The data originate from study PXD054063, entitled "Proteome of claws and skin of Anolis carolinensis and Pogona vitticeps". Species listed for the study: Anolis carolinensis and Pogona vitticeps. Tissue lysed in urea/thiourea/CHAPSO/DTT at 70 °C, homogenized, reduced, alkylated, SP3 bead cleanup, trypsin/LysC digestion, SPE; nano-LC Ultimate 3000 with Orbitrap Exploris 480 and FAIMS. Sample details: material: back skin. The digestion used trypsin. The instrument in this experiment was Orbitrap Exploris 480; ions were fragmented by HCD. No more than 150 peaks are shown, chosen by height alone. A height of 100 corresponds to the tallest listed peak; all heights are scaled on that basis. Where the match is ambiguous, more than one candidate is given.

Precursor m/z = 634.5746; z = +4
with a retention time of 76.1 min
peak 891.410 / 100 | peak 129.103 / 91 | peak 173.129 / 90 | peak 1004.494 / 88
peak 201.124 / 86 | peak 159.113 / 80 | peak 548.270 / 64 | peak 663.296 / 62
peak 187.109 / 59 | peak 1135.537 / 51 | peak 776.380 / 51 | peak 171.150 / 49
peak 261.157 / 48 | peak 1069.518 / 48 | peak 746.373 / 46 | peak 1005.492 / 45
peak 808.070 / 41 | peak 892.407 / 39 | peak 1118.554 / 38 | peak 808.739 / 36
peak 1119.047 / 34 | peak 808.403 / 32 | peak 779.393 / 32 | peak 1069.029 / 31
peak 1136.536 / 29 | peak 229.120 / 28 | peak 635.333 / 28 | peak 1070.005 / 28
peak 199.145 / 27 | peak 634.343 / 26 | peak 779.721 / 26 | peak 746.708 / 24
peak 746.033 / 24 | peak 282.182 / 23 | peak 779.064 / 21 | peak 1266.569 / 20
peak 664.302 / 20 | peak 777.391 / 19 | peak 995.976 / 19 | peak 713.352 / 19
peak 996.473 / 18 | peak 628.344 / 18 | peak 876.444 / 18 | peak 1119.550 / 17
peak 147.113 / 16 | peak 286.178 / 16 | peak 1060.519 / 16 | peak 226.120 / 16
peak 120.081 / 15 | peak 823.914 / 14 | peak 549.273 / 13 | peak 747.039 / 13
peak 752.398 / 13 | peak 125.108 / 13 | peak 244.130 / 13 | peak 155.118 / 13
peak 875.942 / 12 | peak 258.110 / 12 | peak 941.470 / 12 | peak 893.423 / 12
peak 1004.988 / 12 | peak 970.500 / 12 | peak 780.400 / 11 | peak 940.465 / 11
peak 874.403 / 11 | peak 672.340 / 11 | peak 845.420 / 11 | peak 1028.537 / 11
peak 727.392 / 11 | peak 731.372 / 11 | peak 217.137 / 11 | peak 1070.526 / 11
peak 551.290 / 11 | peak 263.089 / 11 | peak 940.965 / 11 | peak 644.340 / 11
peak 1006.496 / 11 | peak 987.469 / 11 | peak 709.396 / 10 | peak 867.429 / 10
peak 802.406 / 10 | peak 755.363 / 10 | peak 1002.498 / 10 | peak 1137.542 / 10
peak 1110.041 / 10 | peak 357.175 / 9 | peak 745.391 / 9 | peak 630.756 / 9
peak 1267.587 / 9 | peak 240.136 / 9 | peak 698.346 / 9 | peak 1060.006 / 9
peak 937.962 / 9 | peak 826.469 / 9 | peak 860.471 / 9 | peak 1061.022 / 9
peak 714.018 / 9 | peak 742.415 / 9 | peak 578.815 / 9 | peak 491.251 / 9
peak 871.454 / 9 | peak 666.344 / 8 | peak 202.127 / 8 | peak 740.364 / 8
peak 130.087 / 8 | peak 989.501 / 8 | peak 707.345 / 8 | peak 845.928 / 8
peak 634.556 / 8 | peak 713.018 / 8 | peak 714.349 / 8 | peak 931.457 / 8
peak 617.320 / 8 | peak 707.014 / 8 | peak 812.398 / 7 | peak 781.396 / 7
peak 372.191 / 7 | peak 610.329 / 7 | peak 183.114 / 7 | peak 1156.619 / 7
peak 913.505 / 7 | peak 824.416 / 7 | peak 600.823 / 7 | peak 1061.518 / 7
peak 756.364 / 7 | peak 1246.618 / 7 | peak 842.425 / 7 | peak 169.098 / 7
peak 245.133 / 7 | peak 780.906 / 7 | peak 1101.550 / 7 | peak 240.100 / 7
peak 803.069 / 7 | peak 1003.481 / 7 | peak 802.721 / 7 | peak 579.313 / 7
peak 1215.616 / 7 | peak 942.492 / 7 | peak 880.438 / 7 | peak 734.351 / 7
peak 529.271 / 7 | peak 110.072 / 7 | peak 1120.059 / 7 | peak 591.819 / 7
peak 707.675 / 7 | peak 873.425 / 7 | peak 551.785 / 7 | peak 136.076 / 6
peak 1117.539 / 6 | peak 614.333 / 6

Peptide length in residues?
It contains 22 residues.

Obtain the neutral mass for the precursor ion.
Take the m/z, subtract 1.00728, multiply what remains by 4, and you get 2534.269 Da.

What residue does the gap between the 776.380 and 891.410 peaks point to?
The peaks are 115.030 apart, matching aspartate (D) with residue mass 115.027.

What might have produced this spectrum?
LSVVEQEKIDKMMIDLDGTENK
ID confidence: 0.99

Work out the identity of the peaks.
y8 at 891.410, y1-H2O at 129.103, a2 at 173.129, y9 at 1004.494, b2 at 201.124, int. SV-CO at 159.113, y5 at 548.270, y6 at 663.296, int. SV at 187.109, y10 at 1135.537, y7 at 776.380, int. VV-CO at 171.150, y2 at 261.157, y19+++ 13C at 746.373, y9 13C at 1005.492, y21+++ at 808.070, y8 13C at 892.407, y19++ at 1118.554, y21+++ 13C2 at 808.739, y19++ 13C at 1119.047, y21+++ 13C at 808.403, y20+++ 13C at 779.393, y18++ at 1069.029, y10 13C at 1136.536, int. VE at 229.120, int. VV at 199.145, y20+++ 13C2 at 779.721, y19+++ 13C2 at 746.708, y19+++ at 746.033, b3-H2O at 282.182, y20+++ at 779.064, y11 at 1266.569, y6 13C at 664.302, y17-NH3++ at 995.976, y18+++ 13C at 713.352, y17-NH3++ 13C at 996.473, y15++ 13C at 876.444, y19++ 13C2 at 1119.550, y1 at 147.113, int. SVV at 286.178, y5 13C at 549.273, y19+++ 13C3 at 747.039, y2-NH3 at 244.130, y15++ at 875.942, int. EQ at 258.110, y16++ 13C2 at 941.470, y16++ at 940.465, int. MI-CO at 217.137, int. MM at 263.089, y16++ 13C at 940.965, y9 13C2 at 1006.496, y9-NH3 at 987.469, y15-NH3++ at 867.429, y13++ at 755.363, y10 13C2 at 1137.542, y19-NH3++ at 1110.041, y18-H2O++ at 1060.006, y4 at 491.251, b15-H2O++ at 871.454, b2 13C at 202.127, y1-NH3 at 130.087, y18+++ at 713.018, y16-H2O++ at 931.457, y3-H2O at 372.191, b2-H2O at 183.114, b8 at 913.505, int. SV-H2O at 169.098, int. MI at 245.133, int. EQ-H2O at 240.100, y19++ 13C3 at 1120.059, y10-H2O at 1117.539

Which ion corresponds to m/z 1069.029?
What appears at m/z 1069.029 is y18++, namely the last 18 residues (EQEKIDKMMIDLDGTENK), charge 2+.

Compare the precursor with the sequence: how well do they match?
A theoretical m/z of 634.5725 puts the error at +3.3 ppm.